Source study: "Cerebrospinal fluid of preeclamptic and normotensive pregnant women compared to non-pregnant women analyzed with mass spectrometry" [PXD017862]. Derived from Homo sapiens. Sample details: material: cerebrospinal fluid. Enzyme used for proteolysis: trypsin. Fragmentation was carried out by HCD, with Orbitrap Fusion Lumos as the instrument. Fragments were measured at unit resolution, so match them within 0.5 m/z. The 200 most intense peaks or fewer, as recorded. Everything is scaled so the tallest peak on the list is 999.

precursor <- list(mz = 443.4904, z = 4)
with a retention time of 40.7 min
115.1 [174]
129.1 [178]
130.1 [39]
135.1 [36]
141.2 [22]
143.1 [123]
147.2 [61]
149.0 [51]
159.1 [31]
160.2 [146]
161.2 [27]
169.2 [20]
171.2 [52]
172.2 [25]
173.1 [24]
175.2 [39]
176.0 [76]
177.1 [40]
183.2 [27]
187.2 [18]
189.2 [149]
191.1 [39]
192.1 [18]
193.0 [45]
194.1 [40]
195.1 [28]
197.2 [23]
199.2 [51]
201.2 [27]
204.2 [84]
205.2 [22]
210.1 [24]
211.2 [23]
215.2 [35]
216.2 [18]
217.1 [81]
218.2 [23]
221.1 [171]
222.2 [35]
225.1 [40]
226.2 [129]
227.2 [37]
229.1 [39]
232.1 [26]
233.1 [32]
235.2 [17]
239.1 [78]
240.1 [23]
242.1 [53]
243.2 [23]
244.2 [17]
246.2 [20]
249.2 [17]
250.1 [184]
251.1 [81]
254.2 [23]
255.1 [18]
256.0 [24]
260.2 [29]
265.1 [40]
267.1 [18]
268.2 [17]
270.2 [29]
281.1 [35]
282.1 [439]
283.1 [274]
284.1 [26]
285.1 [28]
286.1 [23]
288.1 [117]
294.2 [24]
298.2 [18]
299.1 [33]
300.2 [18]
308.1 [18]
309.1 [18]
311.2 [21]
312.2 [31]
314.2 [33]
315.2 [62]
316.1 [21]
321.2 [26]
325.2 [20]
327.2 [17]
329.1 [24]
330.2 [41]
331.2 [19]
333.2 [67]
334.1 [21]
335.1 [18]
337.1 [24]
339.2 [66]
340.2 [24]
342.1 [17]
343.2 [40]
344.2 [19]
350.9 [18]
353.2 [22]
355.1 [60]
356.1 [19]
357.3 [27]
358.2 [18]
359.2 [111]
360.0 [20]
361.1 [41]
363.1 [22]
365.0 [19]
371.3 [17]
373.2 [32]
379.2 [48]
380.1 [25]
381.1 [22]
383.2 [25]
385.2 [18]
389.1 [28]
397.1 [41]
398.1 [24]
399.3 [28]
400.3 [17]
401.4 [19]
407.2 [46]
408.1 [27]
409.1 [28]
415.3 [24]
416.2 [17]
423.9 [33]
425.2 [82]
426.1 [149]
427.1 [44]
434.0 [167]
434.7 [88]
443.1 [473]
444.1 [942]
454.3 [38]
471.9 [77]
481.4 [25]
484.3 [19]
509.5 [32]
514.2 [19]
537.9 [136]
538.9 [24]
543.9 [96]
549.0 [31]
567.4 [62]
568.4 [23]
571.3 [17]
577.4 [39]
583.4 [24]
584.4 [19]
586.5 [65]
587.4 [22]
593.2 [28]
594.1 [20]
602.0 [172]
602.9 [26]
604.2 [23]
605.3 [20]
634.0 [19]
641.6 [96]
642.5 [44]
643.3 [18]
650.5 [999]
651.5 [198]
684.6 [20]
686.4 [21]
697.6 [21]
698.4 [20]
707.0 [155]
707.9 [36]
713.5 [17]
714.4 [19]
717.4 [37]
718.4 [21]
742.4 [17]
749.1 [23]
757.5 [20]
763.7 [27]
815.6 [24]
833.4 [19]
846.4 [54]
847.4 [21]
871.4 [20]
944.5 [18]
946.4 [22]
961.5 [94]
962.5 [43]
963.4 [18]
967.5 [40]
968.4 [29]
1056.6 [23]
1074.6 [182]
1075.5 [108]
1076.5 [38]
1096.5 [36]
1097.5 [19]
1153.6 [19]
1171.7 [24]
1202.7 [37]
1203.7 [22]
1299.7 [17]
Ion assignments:
y1 +K	147.2
y2 +G	204.2
y3 +E	333.2
y6 +LRD	717.4
y7 +E	846.4
y8 +D	961.5
y9 +L	1074.6
y9++	537.9
y10 +K	1202.7
y10++	602.0
y11++ +P	650.5
y11+++	434.0
y12++ +L	707.0
y14+++ +CL	543.9
b2 +AA	143.1
b3 +C	246.2
y1-H2O	129.1
y11-H2O++	641.6
a2	115.1
y6 isotope	718.4
y7 isotope	847.4
y8 isotope	962.5
y9 isotope	1075.5
y10 isotope	1203.7
Assignment: AACLLPKLDELRDEGK (confidence 0.99)
Modifications: none
Theoretical neutral mass: 1769.9346 Da
Mass error: -1.2 ppm
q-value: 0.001
Taxon: Homo sapiens